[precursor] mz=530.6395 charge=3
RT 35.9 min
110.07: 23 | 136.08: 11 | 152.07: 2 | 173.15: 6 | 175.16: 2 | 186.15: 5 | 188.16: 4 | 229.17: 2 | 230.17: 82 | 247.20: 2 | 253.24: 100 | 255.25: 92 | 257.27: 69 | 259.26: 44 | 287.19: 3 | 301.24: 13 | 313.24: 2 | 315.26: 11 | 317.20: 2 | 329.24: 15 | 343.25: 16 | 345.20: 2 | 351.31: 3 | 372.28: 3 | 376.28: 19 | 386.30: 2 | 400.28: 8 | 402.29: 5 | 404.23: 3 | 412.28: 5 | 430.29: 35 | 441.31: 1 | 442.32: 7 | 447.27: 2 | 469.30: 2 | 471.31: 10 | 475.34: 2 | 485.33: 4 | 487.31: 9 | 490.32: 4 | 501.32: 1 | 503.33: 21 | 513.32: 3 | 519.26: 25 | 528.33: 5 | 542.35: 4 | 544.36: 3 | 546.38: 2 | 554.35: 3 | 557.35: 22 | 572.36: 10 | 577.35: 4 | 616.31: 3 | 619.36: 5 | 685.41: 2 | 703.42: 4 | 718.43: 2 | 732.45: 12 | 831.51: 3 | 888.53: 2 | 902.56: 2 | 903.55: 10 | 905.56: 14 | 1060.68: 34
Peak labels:
y1 +K[+229.1629]: 376.28
y2 +V: 475.34
y3 +A: 546.38
y5 +GD: 718.43
b1 +[+229.1629]-G: 287.19
b2 +I: 400.28
b3 +A: 471.31
b4 +T: 572.36
b4-18: 554.35
a2: 372.28
a4: 544.36
imm H: 110.07
imm Y: 136.08
intact tag: 230.17
Suggested sequence: [+229.1629]-GIATHYGDAVK[+229.1629]
Probability correct: 90%
Not ruled out: nothing close
Chemical formula: C66[13C]8H118N16[15N]2O20 | Calculated monoisotopic mass: 1588.8979 Da | Error: -0.8 ppm | Intensity explained: 22% | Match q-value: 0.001 | Species: Pisum sativum | Observed mass: 1588.897 Da | Order not shown by the fragments: H5-Y6, G7-D8

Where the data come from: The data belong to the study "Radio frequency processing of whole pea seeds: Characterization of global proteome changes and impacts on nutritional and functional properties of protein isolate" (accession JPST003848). The analysed material came from Lathyrus oleraceus subsp. oleraceus. Experimental condition: material: seed protein isolate. Digest: trypsin. Mass spectrometer used: Q Exactive.